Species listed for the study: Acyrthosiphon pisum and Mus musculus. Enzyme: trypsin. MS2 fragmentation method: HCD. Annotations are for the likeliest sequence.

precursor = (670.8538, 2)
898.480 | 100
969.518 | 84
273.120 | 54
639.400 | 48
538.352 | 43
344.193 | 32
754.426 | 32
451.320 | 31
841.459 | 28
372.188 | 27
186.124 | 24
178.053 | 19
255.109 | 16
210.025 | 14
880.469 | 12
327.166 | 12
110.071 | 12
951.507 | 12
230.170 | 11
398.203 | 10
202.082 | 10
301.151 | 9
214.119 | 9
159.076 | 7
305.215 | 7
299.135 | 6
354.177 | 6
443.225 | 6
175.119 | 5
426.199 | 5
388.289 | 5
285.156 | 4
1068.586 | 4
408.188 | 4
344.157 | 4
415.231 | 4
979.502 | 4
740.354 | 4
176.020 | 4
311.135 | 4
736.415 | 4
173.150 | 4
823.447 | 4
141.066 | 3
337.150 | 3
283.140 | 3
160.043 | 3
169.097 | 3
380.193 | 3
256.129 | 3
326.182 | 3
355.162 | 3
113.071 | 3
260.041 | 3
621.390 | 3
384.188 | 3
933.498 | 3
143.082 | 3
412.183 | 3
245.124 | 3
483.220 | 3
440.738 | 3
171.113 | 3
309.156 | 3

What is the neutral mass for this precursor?
That works out to 1339.693 Da: (m/z − 1.00728) × 2.

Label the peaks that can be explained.
mz,ion
898.480,y6
969.518,y7
273.120,b3
639.400,y3
538.352,y2
344.193,a4
754.426,y4
451.320,y1
841.459,y5
372.188,b4
186.124,int(NV-28)
255.109,b3-18
880.469,y6-18
951.507,y7-18
202.082,int(SN)
301.151,int(SNV)
214.119,int(NV)
159.076,b2
305.215,tag ion
354.177,b4-18
443.225,b5
426.199,b5-17
285.156,int(NVA)
1068.586,y8
415.231,a5
736.415,y4-18
823.447,y5-18
141.066,b2-18
283.140,int(SNV-18)
355.162,b4-17
621.390,y3-18
245.124,a3
483.220,b6-17
440.738,y6-18^2
171.113,int(VA)

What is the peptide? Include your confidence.
ASNVAGSDTSK[+304.2071]
Confidence: confident, 99%

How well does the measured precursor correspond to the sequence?
+2.0 ppm, based on a calculated m/z of 670.8525.

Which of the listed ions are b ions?
b2, b3, b4 and b5.